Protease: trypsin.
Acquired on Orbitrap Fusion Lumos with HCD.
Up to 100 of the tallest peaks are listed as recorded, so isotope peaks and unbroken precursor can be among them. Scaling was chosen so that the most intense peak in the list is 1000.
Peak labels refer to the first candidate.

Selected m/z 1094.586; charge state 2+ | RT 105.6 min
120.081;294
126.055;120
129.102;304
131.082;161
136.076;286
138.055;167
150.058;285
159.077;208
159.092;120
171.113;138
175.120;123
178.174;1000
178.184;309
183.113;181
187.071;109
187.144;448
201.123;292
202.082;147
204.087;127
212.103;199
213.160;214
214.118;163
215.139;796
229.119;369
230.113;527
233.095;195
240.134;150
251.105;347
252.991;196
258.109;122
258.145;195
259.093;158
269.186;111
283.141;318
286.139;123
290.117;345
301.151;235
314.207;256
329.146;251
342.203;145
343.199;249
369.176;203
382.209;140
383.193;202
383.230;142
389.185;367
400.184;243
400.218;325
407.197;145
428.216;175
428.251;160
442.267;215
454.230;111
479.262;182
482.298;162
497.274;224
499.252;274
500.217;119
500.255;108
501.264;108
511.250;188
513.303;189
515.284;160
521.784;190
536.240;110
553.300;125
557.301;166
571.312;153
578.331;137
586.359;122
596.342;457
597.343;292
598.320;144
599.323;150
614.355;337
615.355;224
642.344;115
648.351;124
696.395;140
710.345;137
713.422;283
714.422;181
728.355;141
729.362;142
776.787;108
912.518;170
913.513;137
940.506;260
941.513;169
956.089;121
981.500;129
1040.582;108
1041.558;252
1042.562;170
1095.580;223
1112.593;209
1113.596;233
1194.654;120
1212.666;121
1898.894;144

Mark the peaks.
150.058 -> y1 +M, 251.105 -> y2 +T, 407.197 -> y4 +VG, 536.240 -> y5 +E, 215.139 -> b2 +TL, 314.207 -> b3 +V, 428.251 -> b4 +N, 515.284 -> b5 +S, 614.355 -> b6 +V, 713.422 -> b7 +V, 912.518 -> b9 +AQ, 1041.558 -> b10 +E, 1112.593 -> b11 +A, 233.095 -> y2-H2O, 290.117 -> y3-H2O, 389.185 -> y4-H2O, 497.274 -> b5-H2O, 596.342 -> b6-H2O, 696.395 -> b7-NH3, 187.144 -> a2, 586.359 -> a6, 240.134 -> int. VGT-H2O, 258.145 -> int. VGT, 283.141 -> int. VNS-H2O, 286.139 -> int. EVG, 301.151 -> int. VNS, 329.146 -> int. AQE, 342.203 -> int. IVE, 343.199 -> int. TQI, 400.184 -> int. AQEA, 400.218 -> int. VNSV, 428.216 -> int. VAQE, 442.267 -> int. VTQI, 597.343 -> b6-H2O isotope, 615.355 -> b6 isotope, 714.422 -> b7 isotope, 1042.562 -> b10 isotope, 1113.596 -> b11 isotope

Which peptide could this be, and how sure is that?
  TLVNSVVAQEAVTQIVEVGTM 99%

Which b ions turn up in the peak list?
b2, b3, b4, b5, b6, b7, b9, b10 and b11.